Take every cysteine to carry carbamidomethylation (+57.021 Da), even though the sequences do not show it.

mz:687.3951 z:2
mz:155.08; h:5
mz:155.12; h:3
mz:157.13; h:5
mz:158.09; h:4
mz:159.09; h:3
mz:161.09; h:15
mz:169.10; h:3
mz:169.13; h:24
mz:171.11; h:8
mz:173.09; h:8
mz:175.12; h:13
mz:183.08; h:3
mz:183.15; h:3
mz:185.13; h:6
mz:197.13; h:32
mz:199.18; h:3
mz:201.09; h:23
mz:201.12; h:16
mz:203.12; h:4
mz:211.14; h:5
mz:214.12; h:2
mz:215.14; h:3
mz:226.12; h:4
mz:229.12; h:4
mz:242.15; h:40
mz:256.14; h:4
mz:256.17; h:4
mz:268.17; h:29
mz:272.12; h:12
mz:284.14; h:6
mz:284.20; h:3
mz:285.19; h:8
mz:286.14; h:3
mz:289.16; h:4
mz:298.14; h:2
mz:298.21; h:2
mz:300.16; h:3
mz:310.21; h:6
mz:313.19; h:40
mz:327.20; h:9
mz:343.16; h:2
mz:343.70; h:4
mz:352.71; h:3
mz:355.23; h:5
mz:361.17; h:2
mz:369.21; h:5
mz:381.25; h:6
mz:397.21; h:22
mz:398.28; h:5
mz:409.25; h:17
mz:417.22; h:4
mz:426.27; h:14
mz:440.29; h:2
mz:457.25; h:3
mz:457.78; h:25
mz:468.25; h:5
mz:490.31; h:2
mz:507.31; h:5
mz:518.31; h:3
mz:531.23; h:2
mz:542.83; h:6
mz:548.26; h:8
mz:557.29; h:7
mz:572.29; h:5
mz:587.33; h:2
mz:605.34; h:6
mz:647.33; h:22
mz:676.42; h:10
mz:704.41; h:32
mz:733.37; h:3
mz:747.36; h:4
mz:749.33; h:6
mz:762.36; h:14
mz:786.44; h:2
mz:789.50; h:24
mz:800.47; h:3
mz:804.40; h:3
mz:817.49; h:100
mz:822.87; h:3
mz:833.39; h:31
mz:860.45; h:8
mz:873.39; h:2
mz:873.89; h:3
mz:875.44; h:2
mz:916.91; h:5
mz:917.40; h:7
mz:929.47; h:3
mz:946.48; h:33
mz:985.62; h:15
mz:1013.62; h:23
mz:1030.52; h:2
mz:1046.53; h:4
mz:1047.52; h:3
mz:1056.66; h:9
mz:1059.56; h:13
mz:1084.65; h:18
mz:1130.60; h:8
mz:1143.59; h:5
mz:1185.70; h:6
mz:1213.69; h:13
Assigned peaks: 161.09 y2 +AA | 361.17 y4 +AE | 557.29 y6 +PV | 518.31 b4 | 605.34 b5 +S | 704.41 b6 +V | 352.71 b6^2+ | 817.49 b7 +L | 409.25 b7^2+ | 457.78 b8^2+ +P | 1013.62 b9 +V | 507.31 b9^2+ | 1084.65 b10 +A | 542.83 b10^2+ | 1213.69 b11 +E | 272.12 y3-18 | 343.16 y4-18 | 587.33 b5-18 | 343.70 b6-18^2+ | 800.47 b7-17 | 490.31 a4 | 676.42 a6 | 789.50 a7 | 985.62 a9 | 1056.66 a10 | 1185.70 a11 | 268.17 int PVA | 300.16 int VAE | 310.21 int VLP | 381.25 int LPVA | 397.21 int PVAE
Sequence: RTFISVLPVAEAA
Certainty: 99%
Mods: none
Molecular formula: C63H104N16O18
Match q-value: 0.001
Source protein: Large ribosomal subunit protein bL27 (rpmA, Q5LRY1)
Residues: 76-88
Species: Ruegeria pomeroyi
Order not fixed by the main ion series: R1-I4

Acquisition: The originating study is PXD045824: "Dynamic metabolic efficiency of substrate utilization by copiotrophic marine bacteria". The study covers Alteromonas macleodii and Ruegeria pomeroyi DSS-3. Sample details: strain: DSS-3; material: cells; medium: acetate. Digested with trypsin. The measurements were made on Orbitrap Fusion.